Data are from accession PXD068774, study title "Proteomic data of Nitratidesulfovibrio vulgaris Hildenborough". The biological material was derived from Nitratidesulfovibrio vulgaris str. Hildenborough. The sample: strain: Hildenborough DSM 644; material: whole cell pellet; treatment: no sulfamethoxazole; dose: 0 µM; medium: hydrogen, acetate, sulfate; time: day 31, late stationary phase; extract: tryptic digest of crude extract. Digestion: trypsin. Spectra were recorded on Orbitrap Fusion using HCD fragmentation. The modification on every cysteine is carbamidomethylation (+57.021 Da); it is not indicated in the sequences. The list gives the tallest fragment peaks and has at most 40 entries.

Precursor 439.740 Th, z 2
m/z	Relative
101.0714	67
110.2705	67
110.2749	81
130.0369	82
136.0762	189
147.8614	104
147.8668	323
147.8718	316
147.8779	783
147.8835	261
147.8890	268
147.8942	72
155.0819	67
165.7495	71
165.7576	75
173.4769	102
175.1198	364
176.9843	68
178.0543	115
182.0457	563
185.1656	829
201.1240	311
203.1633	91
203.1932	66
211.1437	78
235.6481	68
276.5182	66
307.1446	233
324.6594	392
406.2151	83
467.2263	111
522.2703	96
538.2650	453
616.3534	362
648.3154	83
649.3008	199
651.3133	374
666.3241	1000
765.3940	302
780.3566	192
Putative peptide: IVQAYER, probability 0.99
Elemental formula: C39H63N11O12
Monoisotopic mass: 877.4658 Da
Share of listed intensity explained: 42%
Cleavages seen: 5 of 6
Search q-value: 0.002
From protein: PhoH-like protein (DVU_1881, Q72AV9)
Precursor neutral mass: 877.465 Da
Residues whose order the peaks leave open: Y5-E6
Ion assignments: 101.0714 = Q immonium | 136.0762 = Y immonium | 175.1198 = y1 | 185.1656 = a2 | 324.6594 = y5-H2O^2 | 467.2263 = y3 | 538.2650 = y4 | 648.3154 = y5-H2O | 649.3008 = y5-NH3 | 666.3241 = y5 | 765.3940 = y6